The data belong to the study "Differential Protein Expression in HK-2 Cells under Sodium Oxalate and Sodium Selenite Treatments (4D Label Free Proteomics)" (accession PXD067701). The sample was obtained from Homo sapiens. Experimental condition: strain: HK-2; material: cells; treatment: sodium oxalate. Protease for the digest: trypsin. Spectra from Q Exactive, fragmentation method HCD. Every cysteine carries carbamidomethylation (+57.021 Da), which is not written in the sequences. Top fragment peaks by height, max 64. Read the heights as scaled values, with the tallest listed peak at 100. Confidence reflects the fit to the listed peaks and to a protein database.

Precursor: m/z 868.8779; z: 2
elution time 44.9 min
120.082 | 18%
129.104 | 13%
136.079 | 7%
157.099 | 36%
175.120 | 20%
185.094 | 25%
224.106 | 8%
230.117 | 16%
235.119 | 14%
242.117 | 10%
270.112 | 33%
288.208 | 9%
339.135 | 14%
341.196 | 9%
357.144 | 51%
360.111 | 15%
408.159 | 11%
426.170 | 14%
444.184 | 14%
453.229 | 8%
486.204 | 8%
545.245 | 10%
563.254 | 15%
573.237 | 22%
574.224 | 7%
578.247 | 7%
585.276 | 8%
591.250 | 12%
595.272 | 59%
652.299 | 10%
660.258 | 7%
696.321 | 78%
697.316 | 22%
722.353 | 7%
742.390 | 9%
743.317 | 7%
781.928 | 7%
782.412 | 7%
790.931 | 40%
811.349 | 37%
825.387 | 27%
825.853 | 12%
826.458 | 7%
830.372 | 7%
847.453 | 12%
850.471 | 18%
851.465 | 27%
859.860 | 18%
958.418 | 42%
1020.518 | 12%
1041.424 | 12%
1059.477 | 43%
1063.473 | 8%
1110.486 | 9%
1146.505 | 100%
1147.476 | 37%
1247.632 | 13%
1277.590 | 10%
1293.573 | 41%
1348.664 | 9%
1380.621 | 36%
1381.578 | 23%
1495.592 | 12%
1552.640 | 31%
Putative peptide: SPGDSFSTFDTPYCR (confidence 99%)
Modified residues: only the fixed ones; Error: +15.2 ppm; Intensity explained: 63%; Protein match: Omega-amidase NIT2 (NIT2, Q9NQR4); Location: 133-147; Observed mass: 1735.741 Da; Cleavage: one end was not made by the enzyme; Order not fixed by the main ion series: S1-P2, P12-C14
Fragment annotation:
y1: 175.12
y4: 595.27
y5: 696.32
y6: 811.35
y7: 958.42
y8: 1059.48
y9: 1146.51
y10: 1293.57
y11: 1380.62
y13: 1552.64
b2: 185.09
b3: 242.12
b4: 357.14
b5: 444.18
b6: 591.25
b10: 1041.42
y4-NH3: 578.25
b3-H2O: 224.11
b4-H2O: 339.14
b5-H2O: 426.17
b6-H2O: 573.24
b7-H2O: 660.26
a2: 157.10
a6: 563.25
prec-H2O++: 859.86
int PGD: 270.11
immonium F: 120.08
immonium Y: 136.08